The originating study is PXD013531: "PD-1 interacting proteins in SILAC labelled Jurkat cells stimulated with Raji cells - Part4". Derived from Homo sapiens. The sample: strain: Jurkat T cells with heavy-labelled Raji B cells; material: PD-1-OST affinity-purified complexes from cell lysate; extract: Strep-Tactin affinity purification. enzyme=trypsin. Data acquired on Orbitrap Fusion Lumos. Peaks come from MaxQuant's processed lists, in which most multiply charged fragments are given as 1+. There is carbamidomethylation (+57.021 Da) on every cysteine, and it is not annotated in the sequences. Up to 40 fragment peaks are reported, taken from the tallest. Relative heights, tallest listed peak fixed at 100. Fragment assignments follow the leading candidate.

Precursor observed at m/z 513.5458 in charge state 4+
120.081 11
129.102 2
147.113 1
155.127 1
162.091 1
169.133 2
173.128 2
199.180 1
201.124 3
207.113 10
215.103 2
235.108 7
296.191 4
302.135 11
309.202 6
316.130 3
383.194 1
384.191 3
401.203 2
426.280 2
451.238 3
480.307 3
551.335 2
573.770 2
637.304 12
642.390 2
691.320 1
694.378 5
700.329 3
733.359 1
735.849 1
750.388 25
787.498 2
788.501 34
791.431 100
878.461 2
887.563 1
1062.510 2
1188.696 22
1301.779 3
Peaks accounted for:
imm(F)	120.081
y1	155.127
internal-LS-CO	173.128
internal-LS	201.124
internal-DV	215.103
internal-SDV	302.135
y3	309.202
internal-SDVV	401.203
b4	451.238
internal-VPFK[+8.0142]	480.307
y10 2+	551.335
b6	637.304
y12-H2O 2+	642.390
b7-NH3	733.359
b7	750.388
y7	788.501
y8	887.563
y11	1188.696
y12	1301.779
Candidates, best first: {"K[+8.0142]AQDEGLLSDVVPFK[+8.0142]VPGK[+8.0142]": "99%"}
Modifications: a heavy SILAC label on K1, a heavy SILAC label on K15 and a heavy SILAC label on K19
Molecular formula: C74[13C]18H151N17[15N]6O28
Monoisotopic mass: 2050.1525 Da
Error: +0.8 ppm
Explained intensity: 48%
Cleavages seen: 9 of 18
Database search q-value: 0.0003